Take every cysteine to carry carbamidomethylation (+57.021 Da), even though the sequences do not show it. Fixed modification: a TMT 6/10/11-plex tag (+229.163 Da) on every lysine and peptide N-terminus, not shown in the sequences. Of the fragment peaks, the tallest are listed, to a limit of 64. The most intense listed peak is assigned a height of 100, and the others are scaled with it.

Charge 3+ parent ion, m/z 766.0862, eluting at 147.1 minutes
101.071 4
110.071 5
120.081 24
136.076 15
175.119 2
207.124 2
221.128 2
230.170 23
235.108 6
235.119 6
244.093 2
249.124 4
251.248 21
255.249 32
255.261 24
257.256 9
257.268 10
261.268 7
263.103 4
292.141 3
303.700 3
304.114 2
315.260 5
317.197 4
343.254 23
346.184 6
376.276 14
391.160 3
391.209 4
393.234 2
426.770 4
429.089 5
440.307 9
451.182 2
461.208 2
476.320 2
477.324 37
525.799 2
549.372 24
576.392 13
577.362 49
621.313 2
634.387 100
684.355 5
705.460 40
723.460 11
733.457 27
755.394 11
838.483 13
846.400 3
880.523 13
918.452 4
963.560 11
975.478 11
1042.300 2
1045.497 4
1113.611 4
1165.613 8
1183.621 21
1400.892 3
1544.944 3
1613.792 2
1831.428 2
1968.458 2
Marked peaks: 376.276 = y1 +K, 477.324 = y2 +T, 576.392 = y3 +V, 723.460 = y4 +F, 838.483 = y5 +D, 1113.611 = y7 +FQ, 343.254 = b1 +L, 440.307 = b2 +P, 577.362 = b3 +H, 634.387 = b4 +G, 733.457 = b5 +V, 880.523 = b6 +F, 1183.621 = b9 +TSD, 963.560 = b7-H2O, 525.799 = b8-H2O(2+), 1165.613 = b9-H2O, 315.260 = a1, 549.372 = a3, 705.460 = a5, 207.124 = internal PH-CO, 221.128 = internal FT-CO, 235.108 = internal DF-CO, 235.119 = internal PH, 244.093 = internal QD, 249.124 = internal FT, 263.103 = internal DF, 292.141 = internal PHG, 304.114 = internal TSD, 391.160 = internal DFQ, 391.209 = internal PHGV, 451.182 = internal FTSD, 101.071 = imm Q, 110.071 = imm H, 120.081 = imm F, 230.170 = cleaved tag
Possible peptides: {"LPHGVFTSDFQDFVTK": "99%"}
Modified residues: only the fixed ones | Molecular formula: C102[13C]8H164N22[15N]2O29 | Matched intensity: 72% | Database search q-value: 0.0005 | From protein: Dual specificity mitogen-activated protein kinase kinase 2 (A0A3Q2D8C9) | Position in protein: 332-347 | Protein's organism: Cyprinodon variegatus | Measured neutral mass: 2295.237 Da | Order not fixed by the main ion series: T7-D9, F10-Q11

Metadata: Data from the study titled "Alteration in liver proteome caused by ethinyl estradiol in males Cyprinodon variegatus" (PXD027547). Organism(s): Cyprinodon variegatus. Sample details: run type: fraction series; material: liver; sex: male; TMT mix: 5 ethinyl estradiol 100 ng/L pools and 5 solvent control (DMSO) pools; time: 7 days exposure. Proteolysis: trypsin. Recorded on LTQ Orbitrap Elite.